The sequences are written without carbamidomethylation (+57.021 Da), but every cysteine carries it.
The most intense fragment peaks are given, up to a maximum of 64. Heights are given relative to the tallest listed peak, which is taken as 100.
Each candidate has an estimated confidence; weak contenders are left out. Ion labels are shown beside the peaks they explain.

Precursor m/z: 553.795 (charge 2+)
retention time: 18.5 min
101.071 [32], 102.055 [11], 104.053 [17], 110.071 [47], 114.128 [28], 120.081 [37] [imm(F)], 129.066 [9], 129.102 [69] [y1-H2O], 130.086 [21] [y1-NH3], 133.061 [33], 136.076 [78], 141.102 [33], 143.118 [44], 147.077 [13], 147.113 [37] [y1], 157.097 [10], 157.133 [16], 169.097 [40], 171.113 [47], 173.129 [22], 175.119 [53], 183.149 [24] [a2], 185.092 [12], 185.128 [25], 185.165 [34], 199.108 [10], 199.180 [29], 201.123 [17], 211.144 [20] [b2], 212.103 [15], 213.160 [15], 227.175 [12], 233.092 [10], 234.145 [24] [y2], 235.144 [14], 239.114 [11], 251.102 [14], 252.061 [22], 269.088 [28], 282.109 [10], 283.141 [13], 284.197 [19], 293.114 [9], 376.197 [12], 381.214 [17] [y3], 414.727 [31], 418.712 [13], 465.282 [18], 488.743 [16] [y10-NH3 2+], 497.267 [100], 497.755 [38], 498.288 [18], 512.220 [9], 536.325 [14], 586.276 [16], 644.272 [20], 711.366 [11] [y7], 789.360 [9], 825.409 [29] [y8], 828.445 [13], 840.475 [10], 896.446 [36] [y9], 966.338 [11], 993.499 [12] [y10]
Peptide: LPANSSGVFSK (confident, 99%)
Mods: none; Matched intensity: 23%; Cleavages seen: 7 of 10; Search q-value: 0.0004; Measured neutral mass: 1105.575 Da; Residues the ladder does not order: S5-V8

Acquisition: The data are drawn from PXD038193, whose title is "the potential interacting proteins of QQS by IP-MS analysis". Organism(s): Arabidopsis thaliana. The study looks for proteins that interact with QQS in Arabidopsis anthers at flower stages 12-15. Anthers from plants overexpressing tagged QQS (35S:QQS-Flag or 35S:QQS-GFP) and from wild type were immunoprecipitated with anti-FLAG or anti-GFP and analysed by MS. Wild type serves as the background control for each tag. Recorded for this sample: material: anthers; time: flower stage 12-15; genotype: wild type; extract: anti-FLAG immunoprecipitation. Peptides were produced with trypsin as the protease. Data were collected with HCD fragmentation on LTQ.